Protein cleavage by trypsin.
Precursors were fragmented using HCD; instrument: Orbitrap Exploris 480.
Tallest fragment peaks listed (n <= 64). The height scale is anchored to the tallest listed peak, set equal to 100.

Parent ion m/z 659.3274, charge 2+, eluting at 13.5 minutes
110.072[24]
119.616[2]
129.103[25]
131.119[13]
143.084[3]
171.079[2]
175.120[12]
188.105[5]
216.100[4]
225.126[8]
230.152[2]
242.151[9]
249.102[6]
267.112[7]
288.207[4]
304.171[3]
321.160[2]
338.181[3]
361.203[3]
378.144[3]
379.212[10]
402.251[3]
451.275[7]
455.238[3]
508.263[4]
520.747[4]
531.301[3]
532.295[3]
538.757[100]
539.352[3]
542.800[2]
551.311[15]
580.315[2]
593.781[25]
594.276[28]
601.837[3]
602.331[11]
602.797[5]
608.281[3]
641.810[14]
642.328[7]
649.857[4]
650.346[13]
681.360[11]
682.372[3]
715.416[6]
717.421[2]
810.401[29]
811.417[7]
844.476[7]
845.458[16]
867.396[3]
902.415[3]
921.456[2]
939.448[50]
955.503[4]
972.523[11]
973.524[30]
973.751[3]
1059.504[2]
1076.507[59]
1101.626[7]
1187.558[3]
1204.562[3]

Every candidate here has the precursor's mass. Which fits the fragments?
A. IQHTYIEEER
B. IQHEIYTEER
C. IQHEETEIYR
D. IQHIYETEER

C (IQHEETEIYR).

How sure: 99%
Peak annotations: 110.072 -> immonium H | 175.120 -> y1 | 225.126 -> b2-NH3 | 242.151 -> b2 | 267.112 -> internal HE | 321.160 -> y2-NH3 | 338.181 -> y2 | 361.203 -> b3-H2O | 379.212 -> b3 | 451.275 -> y3 | 508.263 -> b4 | 538.757 -> y8++ | 580.315 -> y4 | 593.781 -> y9-H2O++ | 594.276 -> y9-NH3++ | 602.797 -> y9++ | 681.360 -> y5 | 810.401 -> y6 | 867.396 -> b7 | 939.448 -> y7 | 1076.507 -> y8 | 1187.558 -> y9-NH3 | 1204.562 -> y9
Probably mixed in: NTKQEIAEINR (2+, m/z 658.35): 216.100 -> b2 | 402.251 -> y3 | 602.331 -> y5 | 715.416 -> y6 | 972.523 -> y8